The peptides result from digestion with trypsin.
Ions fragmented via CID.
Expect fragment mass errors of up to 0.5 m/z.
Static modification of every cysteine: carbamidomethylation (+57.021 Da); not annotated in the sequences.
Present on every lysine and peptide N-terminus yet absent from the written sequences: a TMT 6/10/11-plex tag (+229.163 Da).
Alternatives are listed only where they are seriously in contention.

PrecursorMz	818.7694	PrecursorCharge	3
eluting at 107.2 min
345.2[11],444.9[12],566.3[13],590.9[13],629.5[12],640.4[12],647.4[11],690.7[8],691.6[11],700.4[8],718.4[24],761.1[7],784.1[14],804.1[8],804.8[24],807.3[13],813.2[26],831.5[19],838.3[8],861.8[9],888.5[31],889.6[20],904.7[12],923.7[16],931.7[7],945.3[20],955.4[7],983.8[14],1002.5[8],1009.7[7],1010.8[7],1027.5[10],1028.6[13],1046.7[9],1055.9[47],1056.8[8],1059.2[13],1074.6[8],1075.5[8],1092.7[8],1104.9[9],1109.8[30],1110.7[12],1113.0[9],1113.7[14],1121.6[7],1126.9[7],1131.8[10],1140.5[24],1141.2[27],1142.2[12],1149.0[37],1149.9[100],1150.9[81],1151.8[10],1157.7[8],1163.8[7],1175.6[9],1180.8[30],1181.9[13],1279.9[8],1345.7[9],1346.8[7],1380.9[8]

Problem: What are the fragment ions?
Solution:
| m/z | ion |
|---|---|
| 566.3 | y4 |
| 923.7 | y5 +K |
| 1109.8 | y6 +W |
| 1180.8 | y7 +A |
| 590.9 | y7 2+ |
| 1279.9 | y8 +V |
| 640.4 | y8 2+ |
| 1380.9 | y9 +T |
| 784.1 | y10 2+ +W |
| 904.7 | y13 2+ +ALG |
| 955.4 | y14 2+ +T |
| 983.8 | y15 2+ +G |
| 1027.5 | y16 2+ +S |
| 1055.9 | y17 2+ +G |
| 345.2 | b1 +D |
| 647.4 | b5 |
| 718.4 | b6 +A |
| 831.5 | b7 +L |
| 888.5 | b8 +G |
| 1074.6 | b9 +W |
| 1175.6 | b10 +T |
| 1345.7 | b12 +VA |
| 945.3 | b14 2+ +WK |
| 1059.2 | b16 2+ +NN |
| 1092.7 | y6-NH3 |
| 1163.8 | y7-NH3 |
| 700.4 | b6-H2O |
| 1157.7 | b10-H2O |
| 1131.8 | b17-H2O 2+ |
| 889.6 | b8 isotope |
| 1110.7 | y6 isotope |
| 1181.9 | y7 isotope |
| 1346.8 | b12 isotope |

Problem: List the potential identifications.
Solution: DGSGTALGWTVAWKNNYR - 0.99

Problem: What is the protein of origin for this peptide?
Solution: Streptavidin (P22629, Streptomyces avidinii), residues 91 to 108.

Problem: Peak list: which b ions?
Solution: b1, b5, b6, b7, b8, b9, b10, b12, b14 and b16.

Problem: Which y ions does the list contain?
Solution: y4, y5, y6, y7, y8, y9, y10, y13, y14, y15, y16 and y17.

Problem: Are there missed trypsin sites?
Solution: Uncut after K14; total 1.